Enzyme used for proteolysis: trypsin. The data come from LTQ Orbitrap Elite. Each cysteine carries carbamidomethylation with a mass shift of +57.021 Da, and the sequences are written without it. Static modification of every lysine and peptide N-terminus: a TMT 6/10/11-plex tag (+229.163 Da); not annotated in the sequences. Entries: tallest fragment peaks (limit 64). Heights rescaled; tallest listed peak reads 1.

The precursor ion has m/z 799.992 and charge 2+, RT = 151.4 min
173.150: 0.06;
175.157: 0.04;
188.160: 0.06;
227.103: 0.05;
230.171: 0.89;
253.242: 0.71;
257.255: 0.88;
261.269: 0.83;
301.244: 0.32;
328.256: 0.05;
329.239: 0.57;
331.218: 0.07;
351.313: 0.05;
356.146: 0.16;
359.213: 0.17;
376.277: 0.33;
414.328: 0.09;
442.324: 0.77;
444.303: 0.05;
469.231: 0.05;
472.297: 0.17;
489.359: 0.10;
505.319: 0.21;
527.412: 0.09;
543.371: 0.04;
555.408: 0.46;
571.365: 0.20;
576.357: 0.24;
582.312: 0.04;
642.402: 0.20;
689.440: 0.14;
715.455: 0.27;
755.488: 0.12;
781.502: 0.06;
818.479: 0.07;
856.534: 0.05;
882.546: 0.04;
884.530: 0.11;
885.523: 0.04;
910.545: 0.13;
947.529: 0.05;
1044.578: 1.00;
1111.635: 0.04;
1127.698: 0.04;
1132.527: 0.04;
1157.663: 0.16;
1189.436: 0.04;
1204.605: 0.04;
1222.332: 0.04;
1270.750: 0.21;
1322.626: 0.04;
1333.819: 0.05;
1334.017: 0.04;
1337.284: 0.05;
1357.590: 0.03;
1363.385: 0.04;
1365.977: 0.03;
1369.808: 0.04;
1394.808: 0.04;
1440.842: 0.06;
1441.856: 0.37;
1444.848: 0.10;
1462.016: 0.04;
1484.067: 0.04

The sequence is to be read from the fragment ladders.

The neutral mass of the precursor (m/z 799.992, 2+) is 1597.969 Da.

Reading from the C-terminal end, the y series starts at water plus a proton (19.018):
y1 376.277: +357.259 = K(+229.16)
y2 505.319: +129.042 = E
y3 576.357: +71.038 = A
y4 689.440: +113.083 = L/I
y5 818.479: +129.039 = E
y6 947.529: +129.050 = E
y7 1044.578: +97.049 = P
y8 1157.663: +113.085 = L/I
y9 1270.750: +113.087 = L/I
Delta (MH+ - last y): 328.23 = V with the terminal +229.16

Start at 1.007 (a proton) and follow the b series from the N-terminus:
b1 329.239: +328.232 = V with the terminal +229.16
b2 442.324: +113.085 = L/I
b3 555.408: +113.084 = L/I
b5 781.502: +226.094 = perhaps E + P (order unknown)
b6 910.545: +129.043 = E

The peptide VLLPEEIAEK is the match, with a theoretical mass of 1597.970 Da. Caveat: nothing in these steps tells L from I.

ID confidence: very high
Fragment matches:
227.103  int(PE)
230.171  cleaved tag
301.244  a1
329.239  b1
356.146  int(PEE)
376.277  y1
414.328  a2
442.324  b2
469.231  int(LPEE)
505.319  y2
527.412  a3
555.408  b3
576.357  y3
689.440  y4
781.502  b5
818.479  y5
882.546  a6
910.545  b6
947.529  y6
1044.578  y7
1157.663  y8
1270.750  y9